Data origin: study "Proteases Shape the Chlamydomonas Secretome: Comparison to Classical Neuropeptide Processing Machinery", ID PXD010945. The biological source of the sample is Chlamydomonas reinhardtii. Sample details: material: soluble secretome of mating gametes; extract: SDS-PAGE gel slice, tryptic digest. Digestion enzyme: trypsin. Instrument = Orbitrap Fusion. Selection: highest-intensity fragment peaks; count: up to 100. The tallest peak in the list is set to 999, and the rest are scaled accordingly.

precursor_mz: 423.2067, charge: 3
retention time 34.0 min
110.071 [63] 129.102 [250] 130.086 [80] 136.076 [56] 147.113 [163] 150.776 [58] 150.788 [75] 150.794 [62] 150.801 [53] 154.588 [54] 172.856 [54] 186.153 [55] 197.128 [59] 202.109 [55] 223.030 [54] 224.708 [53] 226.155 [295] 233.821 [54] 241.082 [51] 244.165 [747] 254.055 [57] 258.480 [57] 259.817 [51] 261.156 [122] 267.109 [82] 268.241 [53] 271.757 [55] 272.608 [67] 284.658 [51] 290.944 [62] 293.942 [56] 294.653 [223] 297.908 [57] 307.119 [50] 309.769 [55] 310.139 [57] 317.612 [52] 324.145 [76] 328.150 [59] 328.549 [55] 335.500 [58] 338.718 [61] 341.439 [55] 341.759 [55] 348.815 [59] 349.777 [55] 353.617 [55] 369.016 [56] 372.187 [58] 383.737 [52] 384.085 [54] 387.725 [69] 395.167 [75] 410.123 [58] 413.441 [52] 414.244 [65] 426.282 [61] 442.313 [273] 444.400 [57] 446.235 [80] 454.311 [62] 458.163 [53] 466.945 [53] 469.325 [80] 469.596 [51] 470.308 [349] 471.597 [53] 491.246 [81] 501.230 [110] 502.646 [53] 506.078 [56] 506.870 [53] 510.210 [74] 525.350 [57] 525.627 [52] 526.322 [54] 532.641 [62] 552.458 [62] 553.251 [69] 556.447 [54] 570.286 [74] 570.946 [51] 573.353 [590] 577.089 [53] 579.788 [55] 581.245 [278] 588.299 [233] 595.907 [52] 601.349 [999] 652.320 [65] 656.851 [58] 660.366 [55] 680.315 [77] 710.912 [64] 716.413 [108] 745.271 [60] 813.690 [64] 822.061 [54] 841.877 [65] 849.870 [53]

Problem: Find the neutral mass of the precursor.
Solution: 1266.598 Da, where the mass equals 3 times (m/z − 1.00728).

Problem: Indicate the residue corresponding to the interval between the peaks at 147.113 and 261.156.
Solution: Gap: 114.043 | Match: asparagine (N) | Residue mass: 114.043

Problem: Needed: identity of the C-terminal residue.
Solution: K, that is, lysine.

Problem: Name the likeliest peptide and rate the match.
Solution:
- WHEGAVPTENK, secure

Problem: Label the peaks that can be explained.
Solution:
y1+	147.113
y2+	261.156
y4+	491.246
y5+	588.299
y5++	294.653
b2+	324.145
b4+	510.210
b5+	581.245
b6+	680.315
y1-H2O+	129.102
y1-NH3+	130.086
y3-H2O+	372.187
y5-H2O+	570.286
a5+	553.251
a6+	652.320
Imm-H	110.071

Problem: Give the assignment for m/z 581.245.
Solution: The annotation at m/z 581.245 is b5+, which stands for the first 5 residues (WHEGA), charge 1+.

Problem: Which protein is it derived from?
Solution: Adenylyl-sulfate kinase (EZY13, A2PZC4), residues 44 to 54 (other genes whose proteins hold it: 1).